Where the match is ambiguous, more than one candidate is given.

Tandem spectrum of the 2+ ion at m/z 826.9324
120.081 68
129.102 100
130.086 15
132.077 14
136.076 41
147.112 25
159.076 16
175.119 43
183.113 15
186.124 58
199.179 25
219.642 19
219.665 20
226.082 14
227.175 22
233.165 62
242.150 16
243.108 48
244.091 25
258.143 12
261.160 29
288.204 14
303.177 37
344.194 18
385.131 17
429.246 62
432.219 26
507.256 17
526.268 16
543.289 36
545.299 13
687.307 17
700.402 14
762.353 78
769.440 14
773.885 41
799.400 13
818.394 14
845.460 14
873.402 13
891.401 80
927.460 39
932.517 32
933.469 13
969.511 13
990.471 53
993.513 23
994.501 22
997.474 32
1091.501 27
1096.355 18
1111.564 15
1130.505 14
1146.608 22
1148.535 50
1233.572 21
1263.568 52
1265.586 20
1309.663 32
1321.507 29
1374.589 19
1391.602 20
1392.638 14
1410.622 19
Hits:
1. SAGKYDVYLINPQGK 99%
Chemical formula: C75H117N19O23; Calculated mass: 1651.8570 Da; Backbone bonds with an ion: 7 of 14; Protein: Methyl-CpG-binding protein 2 (MECP2, P51608); Species: Homo sapiens; Measured neutral mass: 1651.850 Da
Explained peaks: y1 at 147.112; y4 at 429.246; y5 at 543.289; y8 at 932.517; y10 at 1146.608; b2 at 159.076; b4 at 344.194; b5 at 507.256; y1-H2O at 129.102; y1-NH3 at 130.086; y2-H2O at 186.124; y5-NH3 at 526.268; Y immonium at 136.076

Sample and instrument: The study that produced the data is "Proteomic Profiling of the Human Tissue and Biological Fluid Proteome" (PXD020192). The sample derives from Homo sapiens. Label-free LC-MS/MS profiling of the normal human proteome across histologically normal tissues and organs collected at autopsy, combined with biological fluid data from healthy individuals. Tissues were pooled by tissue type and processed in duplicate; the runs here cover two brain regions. Sample details: material: frontal cortex; clinical group: normal. Digestion enzyme: trypsin. Spectra were recorded on Q Exactive HF using HCD fragmentation.